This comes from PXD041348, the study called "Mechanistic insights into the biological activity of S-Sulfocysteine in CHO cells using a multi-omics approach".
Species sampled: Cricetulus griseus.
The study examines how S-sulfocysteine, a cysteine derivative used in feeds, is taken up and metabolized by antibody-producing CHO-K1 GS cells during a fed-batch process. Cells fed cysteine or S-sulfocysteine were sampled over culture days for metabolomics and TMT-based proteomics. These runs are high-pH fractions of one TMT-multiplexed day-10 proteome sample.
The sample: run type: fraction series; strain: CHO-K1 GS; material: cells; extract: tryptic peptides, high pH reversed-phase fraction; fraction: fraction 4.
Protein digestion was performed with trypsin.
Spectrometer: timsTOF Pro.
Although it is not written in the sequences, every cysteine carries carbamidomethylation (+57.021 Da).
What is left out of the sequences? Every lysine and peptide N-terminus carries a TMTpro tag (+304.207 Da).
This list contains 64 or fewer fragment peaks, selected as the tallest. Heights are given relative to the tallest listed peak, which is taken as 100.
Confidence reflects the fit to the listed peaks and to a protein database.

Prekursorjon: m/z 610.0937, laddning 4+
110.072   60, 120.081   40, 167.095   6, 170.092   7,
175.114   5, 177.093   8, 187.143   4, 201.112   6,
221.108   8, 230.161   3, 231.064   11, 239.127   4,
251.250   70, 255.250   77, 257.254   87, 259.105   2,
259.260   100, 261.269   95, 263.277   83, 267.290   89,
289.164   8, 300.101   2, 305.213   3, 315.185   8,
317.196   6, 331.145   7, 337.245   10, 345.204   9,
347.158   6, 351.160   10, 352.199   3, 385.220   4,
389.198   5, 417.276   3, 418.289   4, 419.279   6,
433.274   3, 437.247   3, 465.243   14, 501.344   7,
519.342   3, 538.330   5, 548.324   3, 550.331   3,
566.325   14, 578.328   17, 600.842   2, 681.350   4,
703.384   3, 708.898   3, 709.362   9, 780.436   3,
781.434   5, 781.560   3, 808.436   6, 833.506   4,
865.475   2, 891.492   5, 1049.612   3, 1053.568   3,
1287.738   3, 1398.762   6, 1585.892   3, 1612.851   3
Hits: {"CIMVTLQHTAEEIKR": "90%"}
Molecular formula: C93[13C]14H183N25[15N]4O30S2
Precursor mass error: -0.9 ppm
Matched intensity: 13%
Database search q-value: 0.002
Source protein: Exocyst complex component 2 (Exoc2, G3GWX0)
Measured neutral mass: 2436.346 Da
Stretches of unproven order: T5-Q7, H8-T9, A10-R15
Marked peaks: [(1049.612, "y6"), (1287.738, "y8"), (465.243, "b1"), (578.328, "b2"), (709.362, "b3"), (808.436, "b4"), (1398.762, "y9-NH3"), (891.492, "b5-H2O"), (437.247, "a1"), (550.331, "a2"), (780.436, "a4"), (110.072, "Imm-H"), (305.213, "cleaved tag")]